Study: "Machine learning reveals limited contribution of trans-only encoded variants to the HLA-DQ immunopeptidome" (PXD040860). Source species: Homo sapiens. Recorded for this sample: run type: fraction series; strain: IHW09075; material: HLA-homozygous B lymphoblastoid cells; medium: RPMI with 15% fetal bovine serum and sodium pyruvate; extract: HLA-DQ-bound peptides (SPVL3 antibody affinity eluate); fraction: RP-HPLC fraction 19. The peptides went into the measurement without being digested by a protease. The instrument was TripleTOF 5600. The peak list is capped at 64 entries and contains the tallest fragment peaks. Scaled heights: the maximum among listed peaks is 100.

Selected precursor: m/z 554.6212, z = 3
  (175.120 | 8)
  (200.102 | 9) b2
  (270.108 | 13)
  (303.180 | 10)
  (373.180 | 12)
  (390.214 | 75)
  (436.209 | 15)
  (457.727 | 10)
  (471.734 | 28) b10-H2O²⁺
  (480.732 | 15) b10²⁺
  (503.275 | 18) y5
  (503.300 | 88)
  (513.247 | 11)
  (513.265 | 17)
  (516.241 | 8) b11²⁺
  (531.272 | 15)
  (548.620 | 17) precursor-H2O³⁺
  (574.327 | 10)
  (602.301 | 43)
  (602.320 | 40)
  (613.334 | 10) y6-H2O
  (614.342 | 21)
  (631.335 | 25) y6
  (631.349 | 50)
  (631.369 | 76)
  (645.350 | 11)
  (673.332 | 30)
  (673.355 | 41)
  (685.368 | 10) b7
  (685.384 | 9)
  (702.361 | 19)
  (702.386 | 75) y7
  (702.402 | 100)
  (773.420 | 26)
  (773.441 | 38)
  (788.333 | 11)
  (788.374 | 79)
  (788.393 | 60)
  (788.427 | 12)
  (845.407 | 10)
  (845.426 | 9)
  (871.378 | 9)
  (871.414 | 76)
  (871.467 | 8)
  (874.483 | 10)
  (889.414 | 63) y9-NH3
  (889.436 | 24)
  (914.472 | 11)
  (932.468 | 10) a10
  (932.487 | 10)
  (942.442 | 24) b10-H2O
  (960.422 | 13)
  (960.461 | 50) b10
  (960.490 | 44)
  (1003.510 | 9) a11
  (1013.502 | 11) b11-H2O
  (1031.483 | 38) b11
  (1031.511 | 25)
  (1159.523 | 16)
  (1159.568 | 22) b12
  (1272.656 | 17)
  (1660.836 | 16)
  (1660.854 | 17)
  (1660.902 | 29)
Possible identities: {"QAAGTQKACTAQSLGNL": "fairly confident"}
Calculated monoisotopic mass: 1660.8203 Da
Precursor error: +12.9 ppm
Explained intensity: 25%
Cleavages seen: 5 of 16
Protein match: Deoxyguanosine kinase, mitochondrial (DGUOK, Q16854)
Protein positions: 79-95
Organism: Homo sapiens
Stretches of unproven order: Q1-A2, A3-K7, A8-T10, S13-L17